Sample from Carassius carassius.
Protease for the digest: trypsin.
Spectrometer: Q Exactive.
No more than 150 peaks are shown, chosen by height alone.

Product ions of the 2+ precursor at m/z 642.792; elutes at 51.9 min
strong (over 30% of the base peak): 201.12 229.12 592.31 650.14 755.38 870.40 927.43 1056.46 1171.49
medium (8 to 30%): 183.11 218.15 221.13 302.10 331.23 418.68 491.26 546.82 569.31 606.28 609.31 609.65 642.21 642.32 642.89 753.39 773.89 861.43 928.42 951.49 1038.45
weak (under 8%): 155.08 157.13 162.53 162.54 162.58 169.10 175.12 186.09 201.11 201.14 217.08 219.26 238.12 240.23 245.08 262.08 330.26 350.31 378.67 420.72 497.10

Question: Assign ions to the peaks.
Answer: 201.12 = a2, 217.08 = int(DE-CO), 218.15 = y2, 229.12 = b2, 245.08 = int(DE), 262.08 = int(TC[Carbamidomethyl]), 302.10 = int(DEG), 331.23 = y3, 491.26 = y4, 592.31 = y5, 755.38 = y6, 870.40 = y7, 927.43 = y8, 1038.45 = y9-H2O, 1056.46 = y9, 1171.49 = y10

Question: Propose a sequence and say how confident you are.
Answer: LDEGDYTC[Carbamidomethyl]IAK
Probability: 0.99

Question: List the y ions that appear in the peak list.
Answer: y2, y3, y4, y5, y6, y7, y8, y9 and y10.

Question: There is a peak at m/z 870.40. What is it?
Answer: m/z 870.40 corresponds to y7, i.e. the last 7 residues (DYTCIAK), charge 1+.

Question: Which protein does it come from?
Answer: Neural cell adhesion molecule 1-like isoform X1 (LOC113058365, A0A6P6LBN2, Carassius auratus), residues 274 to 284.